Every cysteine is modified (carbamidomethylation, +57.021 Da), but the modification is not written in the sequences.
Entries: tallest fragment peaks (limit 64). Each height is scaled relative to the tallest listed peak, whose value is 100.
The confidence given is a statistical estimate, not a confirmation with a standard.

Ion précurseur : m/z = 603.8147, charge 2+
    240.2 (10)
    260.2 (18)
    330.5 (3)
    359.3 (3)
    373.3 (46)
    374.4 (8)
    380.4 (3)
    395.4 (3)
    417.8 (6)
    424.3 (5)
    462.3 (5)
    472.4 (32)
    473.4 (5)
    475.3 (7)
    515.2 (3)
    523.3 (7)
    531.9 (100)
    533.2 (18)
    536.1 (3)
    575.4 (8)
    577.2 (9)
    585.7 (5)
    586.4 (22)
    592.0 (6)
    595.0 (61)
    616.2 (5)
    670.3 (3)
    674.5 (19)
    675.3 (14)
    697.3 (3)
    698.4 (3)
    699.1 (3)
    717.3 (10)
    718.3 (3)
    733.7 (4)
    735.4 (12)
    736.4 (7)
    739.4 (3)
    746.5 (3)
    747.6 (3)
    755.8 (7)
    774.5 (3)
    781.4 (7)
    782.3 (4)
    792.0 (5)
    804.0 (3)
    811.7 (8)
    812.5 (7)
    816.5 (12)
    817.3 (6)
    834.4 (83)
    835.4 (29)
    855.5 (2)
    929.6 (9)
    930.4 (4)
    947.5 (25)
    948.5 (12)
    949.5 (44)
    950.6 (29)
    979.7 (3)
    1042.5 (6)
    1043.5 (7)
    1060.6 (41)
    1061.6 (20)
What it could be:
  GSLDCAMVIIK	99%
Calculated monoisotopic mass: 1205.6148 Da
Error: +0.0 ppm
Bonds covered: 8 of 10
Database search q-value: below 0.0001
Observed mass: 1205.615 Da
Residues the ladder does not order: D4-C5, A6-M7
Assignments:
    240.2 (10) [b3-H2O]
    260.2 (18) [y2]
    330.5 (3) [unknown]
    359.3 (3) [unknown]
    373.3 (46) [y3]
    374.4 (8) [y3 iso1]
    380.4 (3) [unknown]
    395.4 (3) [unknown]
    417.8 (6) [unknown]
    424.3 (5) [unknown]
    462.3 (5) [unknown]
    472.4 (32) [y4]
    473.4 (5) [y4 iso1]
    475.3 (7) [y8^2]
    515.2 (3) [b5-H2O]
    523.3 (7) [unknown]
    531.9 (100) [y9^2]
    533.2 (18) [b5]
    536.1 (3) [unknown]
    575.4 (8) [y10^2]
    577.2 (9) [unknown]
    585.7 (5) [unknown]
    586.4 (22) [y5-NH3]
    592.0 (6) [unknown]
    595.0 (61) [prec-H2O^2]
    616.2 (5) [unknown]
    670.3 (3) [unknown]
    674.5 (19) [y6]
    675.3 (14) [unknown]
    697.3 (3) [unknown]
    698.4 (3) [unknown]
    699.1 (3) [unknown]
    717.3 (10) [b7-H2O]
    718.3 (3) [b7-H2O iso1]
    733.7 (4) [unknown]
    735.4 (12) [b7]
    736.4 (7) [b7 iso1]
    739.4 (3) [unknown]
    746.5 (3) [unknown]
    747.6 (3) [unknown]
    755.8 (7) [unknown]
    774.5 (3) [unknown]
    781.4 (7) [unknown]
    782.3 (4) [unknown]
    792.0 (5) [unknown]
    804.0 (3) [unknown]
    811.7 (8) [unknown]
    812.5 (7) [unknown]
    816.5 (12) [y7-H2O or b8-H2O]
    817.3 (6) [unknown]
    834.4 (83) [y7 or b8]
    835.4 (29) [unknown]
    855.5 (2) [unknown]
    929.6 (9) [b9-H2O]
    930.4 (4) [b9-H2O iso1]
    947.5 (25) [b9]
    948.5 (12) [b9 iso1]
    949.5 (44) [y8]
    950.6 (29) [y8 iso1]
    979.7 (3) [unknown]
    1042.5 (6) [b10-H2O]
    1043.5 (7) [unknown]
    1060.6 (41) [b10]
    1061.6 (20) [b10 iso1]

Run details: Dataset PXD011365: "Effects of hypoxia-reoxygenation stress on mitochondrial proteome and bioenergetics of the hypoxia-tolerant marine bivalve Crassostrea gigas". Organism of origin: Magallana gigas. Recorded for this sample: material: gill mitochondria; extract: phosphoprotein-enriched mitochondrial proteins. Proteins were subjected to digestion with trypsin. Fragments were measured at unit resolution, so match them within 0.5 m/z.